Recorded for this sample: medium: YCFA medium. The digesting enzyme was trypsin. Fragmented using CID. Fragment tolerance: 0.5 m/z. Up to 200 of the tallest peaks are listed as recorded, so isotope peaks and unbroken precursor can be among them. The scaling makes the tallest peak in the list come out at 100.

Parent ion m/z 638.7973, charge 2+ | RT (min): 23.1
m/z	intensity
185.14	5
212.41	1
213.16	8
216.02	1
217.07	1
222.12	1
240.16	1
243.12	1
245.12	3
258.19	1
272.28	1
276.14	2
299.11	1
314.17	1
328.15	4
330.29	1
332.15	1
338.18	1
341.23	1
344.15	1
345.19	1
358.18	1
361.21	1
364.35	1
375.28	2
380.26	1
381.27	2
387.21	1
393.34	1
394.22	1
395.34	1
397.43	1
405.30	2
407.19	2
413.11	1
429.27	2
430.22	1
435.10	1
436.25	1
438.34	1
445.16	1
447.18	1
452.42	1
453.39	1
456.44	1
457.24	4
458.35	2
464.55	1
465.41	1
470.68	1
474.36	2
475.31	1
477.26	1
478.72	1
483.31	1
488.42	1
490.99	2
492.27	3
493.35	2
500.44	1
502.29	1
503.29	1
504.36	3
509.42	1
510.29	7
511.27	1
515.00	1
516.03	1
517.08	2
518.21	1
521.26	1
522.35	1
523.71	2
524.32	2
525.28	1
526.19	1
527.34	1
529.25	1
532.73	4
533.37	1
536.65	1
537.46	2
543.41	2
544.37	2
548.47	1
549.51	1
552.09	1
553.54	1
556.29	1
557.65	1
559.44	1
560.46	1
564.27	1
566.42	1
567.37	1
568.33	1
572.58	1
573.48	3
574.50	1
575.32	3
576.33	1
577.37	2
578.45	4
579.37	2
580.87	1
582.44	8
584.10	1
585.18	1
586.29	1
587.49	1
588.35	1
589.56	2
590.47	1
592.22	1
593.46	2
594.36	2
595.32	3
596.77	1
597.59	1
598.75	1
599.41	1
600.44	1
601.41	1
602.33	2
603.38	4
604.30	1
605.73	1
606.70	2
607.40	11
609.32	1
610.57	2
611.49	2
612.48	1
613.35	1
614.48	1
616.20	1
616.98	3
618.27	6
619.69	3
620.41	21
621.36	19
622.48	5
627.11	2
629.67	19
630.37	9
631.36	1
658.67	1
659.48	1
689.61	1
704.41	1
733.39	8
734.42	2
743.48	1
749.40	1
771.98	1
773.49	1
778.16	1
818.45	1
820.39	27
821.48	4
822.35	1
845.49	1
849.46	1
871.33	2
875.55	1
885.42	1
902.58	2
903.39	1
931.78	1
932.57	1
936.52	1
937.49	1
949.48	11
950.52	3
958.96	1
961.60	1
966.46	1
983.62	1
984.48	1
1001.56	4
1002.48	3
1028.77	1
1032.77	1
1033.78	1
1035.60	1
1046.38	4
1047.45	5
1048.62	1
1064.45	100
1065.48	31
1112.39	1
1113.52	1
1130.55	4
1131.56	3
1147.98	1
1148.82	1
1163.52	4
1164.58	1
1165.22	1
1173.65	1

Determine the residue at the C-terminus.
Residue: lysine (K).

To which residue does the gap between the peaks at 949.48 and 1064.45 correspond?
The spacing comes out at 114.97. That corresponds to aspartate (D), residue mass 115.03.

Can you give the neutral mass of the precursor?
1275.580 Da. Working: subtract the proton mass 1.00728 from the m/z, then multiply by 2.

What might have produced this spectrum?
1) IVDESDNEVEK: 99%

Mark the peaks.
1064.45 y9, 1065.48 y9 iso1, 820.39 y7, 629.67 precursor-H2O^2, 949.48 y8, 733.39 y6, 582.44 y10^2, 213.16 b2, 618.27 y5, 1047.45 y9-NH3, 185.14 a2, 821.48 y7 iso1, 1130.55 b10, 1046.38 y9-H2O, 328.15 b3, 1001.56 b9, 457.24 b4, 532.73 y9^2, 1163.52 y10, 504.36 y4, 1131.56 b10 iso1, 950.52 y8 iso1, 375.28 y3, 544.37 b5, 276.14 y2, 734.42 y6 iso1, 1048.62 y9-NH3 iso1, 1164.58 y10 iso1

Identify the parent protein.
Acyl-CoA synthetase (AMP-forming)/AMP-acid ligase II (SAMN02745229_00410, A0A1M5SVB4, Butyrivibrio fibrisolvens), residues 371 to 381.

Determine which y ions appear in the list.
y2, y3, y4, y5, y6, y7, y8, y9 and y10.

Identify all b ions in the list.
b2, b3, b4, b5, b9 and b10.

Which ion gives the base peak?
The peak at m/z 1064.45 is assigned to y9, which represents the last 9 residues (DESDNEVEK), charge 1+.